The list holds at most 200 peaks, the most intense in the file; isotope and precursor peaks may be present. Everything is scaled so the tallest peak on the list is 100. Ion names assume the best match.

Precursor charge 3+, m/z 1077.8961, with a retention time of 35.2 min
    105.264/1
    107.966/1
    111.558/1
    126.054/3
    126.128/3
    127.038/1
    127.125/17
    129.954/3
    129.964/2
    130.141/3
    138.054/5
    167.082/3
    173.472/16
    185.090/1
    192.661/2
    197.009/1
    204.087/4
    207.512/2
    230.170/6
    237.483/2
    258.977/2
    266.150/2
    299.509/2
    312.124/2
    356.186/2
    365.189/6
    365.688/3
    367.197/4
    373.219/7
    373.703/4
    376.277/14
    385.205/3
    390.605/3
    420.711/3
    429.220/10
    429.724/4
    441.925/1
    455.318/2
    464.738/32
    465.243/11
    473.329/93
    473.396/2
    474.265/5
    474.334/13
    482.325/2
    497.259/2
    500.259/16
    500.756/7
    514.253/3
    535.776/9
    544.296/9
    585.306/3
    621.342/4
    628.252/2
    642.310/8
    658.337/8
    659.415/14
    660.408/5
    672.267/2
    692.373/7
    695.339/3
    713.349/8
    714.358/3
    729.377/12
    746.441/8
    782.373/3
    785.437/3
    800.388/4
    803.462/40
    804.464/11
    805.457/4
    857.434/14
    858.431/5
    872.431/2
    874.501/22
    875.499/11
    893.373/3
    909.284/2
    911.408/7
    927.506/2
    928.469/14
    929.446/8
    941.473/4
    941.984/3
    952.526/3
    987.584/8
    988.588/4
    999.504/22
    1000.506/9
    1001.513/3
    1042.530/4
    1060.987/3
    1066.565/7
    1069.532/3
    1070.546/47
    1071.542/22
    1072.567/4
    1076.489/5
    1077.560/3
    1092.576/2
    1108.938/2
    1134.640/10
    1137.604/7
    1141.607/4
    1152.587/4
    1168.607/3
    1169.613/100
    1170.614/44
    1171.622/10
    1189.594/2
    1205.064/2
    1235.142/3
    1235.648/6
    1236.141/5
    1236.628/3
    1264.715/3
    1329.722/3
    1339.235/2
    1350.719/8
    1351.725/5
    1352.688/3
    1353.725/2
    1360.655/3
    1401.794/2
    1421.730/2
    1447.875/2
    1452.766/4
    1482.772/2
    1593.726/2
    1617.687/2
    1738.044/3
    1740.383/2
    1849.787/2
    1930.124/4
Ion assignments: y1 +K(+229.16) 376.277; y2 +P 473.329; y3 +W 659.415; y4 +S 746.441; y5 +G 803.462; y6 +A 874.501; y7 +L 987.584; y10 +SEF 1350.719; b4 544.296; b5 +N 658.337; b6 +A 729.377; b7 +Q 857.434; b8 +A 928.469; b9 +A 999.504; b10 +A 1070.546; b11 +V 1169.613; b14 +PSV 1452.766; y2-H2O 455.318; y18-H2O++ 1072.567; y26-H2O++ 1421.730; internal-PSVTE 514.253; internal-PSVTEQ 642.310; intact tag 230.170; reporter ion 126.128; reporter ion 127.125; reporter ion 130.141; y2 isotope 474.334; y5 isotope 804.464; b7 isotope 858.431; y6 isotope 875.499; y7 isotope 988.588; b9 isotope 1000.506; b9 2nd isotope 1001.513; b10 isotope 1071.542; b11 isotope 1170.614; b11 2nd isotope 1171.622; y10 isotope 1351.725
Proposed peptide: (+229.16)-AAGDNAQAAAVPSVTEQASEFLAGSWPK(+229.16)
Assignment confidence: 99%
Elemental formula: C137[13C]8H225N35[15N]2O46
Theoretical neutral mass: 3230.6614 Da
Share of listed intensity explained: 61%
Organism: Chlamydomonas reinhardtii
Precursor neutral mass: 3230.666 Da

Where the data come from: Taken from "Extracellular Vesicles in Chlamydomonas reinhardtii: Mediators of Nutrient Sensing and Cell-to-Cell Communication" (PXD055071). In terms of species, the sample is from Chlamydomonas reinhardtii. The sample: material: extracellular vesicles from culture medium. Peptides were produced with trypsin as the protease. The measurements used Orbitrap Fusion as the mass spectrometer and HCD for fragmentation.